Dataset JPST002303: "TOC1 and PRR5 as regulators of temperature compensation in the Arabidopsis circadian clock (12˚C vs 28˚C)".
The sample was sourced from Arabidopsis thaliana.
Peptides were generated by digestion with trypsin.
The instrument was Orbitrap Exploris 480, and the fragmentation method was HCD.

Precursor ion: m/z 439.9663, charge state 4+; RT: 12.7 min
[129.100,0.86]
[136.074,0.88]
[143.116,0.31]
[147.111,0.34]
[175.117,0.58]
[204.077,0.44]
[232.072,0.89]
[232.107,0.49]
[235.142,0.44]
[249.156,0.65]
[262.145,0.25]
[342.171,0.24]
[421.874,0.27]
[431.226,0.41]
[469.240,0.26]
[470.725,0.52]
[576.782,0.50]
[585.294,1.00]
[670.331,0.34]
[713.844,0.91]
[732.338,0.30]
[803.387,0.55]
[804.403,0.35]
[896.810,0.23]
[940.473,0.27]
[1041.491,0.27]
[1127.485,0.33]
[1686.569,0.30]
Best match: AC[Carbamidomethyl]VSGLQTHAEENKGR
ID confidence: confident, 99%
Close rivals: none found
Modified residues: carbamidomethylation on C2; Theoretical neutral mass: 1755.8322 Da; Precursor mass error: +2.2 ppm; Bonds covered: 7 of 15; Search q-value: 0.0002; Observed mass: 1755.836 Da; Residues the ladder does not order: A1-C2, G5-Q7, A10-G15
Explained peaks: 175.117 is y1, 204.077 is a2, 232.072 is b2, 470.725 is y8++, 585.294 is y5-H2O, 670.331 is y12++, 713.844 is y13++, 803.387 is y7, 1041.491 is y9